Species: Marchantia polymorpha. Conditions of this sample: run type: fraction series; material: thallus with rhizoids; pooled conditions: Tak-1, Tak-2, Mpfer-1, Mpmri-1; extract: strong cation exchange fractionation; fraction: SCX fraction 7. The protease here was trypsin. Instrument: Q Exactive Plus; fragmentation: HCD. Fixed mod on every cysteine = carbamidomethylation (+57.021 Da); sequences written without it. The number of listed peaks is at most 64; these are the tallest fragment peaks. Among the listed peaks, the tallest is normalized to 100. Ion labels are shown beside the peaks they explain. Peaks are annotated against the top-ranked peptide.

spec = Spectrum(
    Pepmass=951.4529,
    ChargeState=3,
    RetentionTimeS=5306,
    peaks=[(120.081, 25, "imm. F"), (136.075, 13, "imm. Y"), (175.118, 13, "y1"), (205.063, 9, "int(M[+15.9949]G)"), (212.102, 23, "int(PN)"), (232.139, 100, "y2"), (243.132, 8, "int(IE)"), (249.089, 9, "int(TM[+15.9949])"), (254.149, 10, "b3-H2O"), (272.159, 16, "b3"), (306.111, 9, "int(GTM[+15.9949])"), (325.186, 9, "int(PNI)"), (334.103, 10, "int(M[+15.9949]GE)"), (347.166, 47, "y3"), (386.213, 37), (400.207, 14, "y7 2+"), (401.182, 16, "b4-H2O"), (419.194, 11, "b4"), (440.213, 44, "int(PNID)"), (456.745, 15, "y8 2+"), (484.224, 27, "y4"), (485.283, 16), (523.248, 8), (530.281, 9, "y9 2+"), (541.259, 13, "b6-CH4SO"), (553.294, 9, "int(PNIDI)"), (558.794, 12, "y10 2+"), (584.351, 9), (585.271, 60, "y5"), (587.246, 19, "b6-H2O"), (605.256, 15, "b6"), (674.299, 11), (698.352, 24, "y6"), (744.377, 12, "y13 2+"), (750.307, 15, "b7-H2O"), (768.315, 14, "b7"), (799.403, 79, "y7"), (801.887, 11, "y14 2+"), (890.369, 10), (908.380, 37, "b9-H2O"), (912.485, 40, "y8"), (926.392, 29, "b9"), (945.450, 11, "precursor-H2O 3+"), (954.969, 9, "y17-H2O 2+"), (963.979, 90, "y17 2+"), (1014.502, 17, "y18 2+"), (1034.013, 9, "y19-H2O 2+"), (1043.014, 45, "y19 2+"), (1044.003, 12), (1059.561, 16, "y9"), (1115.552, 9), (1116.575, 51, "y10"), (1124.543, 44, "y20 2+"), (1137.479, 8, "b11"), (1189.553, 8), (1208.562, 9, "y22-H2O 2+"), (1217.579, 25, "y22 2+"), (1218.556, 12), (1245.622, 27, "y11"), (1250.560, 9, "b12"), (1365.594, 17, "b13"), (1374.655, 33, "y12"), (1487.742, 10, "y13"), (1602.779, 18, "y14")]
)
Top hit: LGTM[+15.9949]GEYGTPNIDIEEGFITITHN[+0.9840]GR, confident
PTMs: oxidation on M4 and deamidation on N24 | Chemical formula: C123H190N32O44S | Calculated monoisotopic mass: 2851.3334 Da | Precursor mass error: +1.2 ppm | Explained intensity: 91% | Taxon: Marchantia polymorpha | Order taken from the database: L1-T3, G5-E6, P10-N11